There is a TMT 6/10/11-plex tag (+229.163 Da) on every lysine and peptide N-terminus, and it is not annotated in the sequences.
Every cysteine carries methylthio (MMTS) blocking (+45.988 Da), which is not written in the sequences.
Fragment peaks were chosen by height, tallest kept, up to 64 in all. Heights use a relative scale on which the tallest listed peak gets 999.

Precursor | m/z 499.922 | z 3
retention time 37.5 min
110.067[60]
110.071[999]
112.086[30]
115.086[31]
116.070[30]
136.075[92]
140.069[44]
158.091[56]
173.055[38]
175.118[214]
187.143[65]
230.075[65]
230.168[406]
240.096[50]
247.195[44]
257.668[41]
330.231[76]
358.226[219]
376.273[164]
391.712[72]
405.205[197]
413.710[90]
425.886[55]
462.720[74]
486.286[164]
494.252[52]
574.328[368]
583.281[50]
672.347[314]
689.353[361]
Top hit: QQEGHDGGATLR
Confidence in the match: 99%
Formula: C58[13C]4H101N20[15N]O22
Calculated mass: 1496.7535 Da
Bonds covered: 6 of 11
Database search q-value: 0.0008
Protein's organism: Rattus norvegicus
Measured neutral mass: 1496.744 Da
Fragment annotation:
110.071: immonium H
230.168: cleaved tag
574.328: y6
689.353: y7
672.347: b4
358.226: b1
175.118: y1
405.205: b5^2
486.286: b2
413.710: y8^2
330.231: a1
462.720: b6^2
230.075: internal DGG
158.091: y1-NH3
173.055: internal DG
112.086: immonium R-NH3

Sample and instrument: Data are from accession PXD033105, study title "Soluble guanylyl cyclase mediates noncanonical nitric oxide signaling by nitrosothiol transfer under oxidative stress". Species in the dataset: Mus musculus and Rattus norvegicus. Protein cleavage by trypsin. The data come from Q Exactive HF.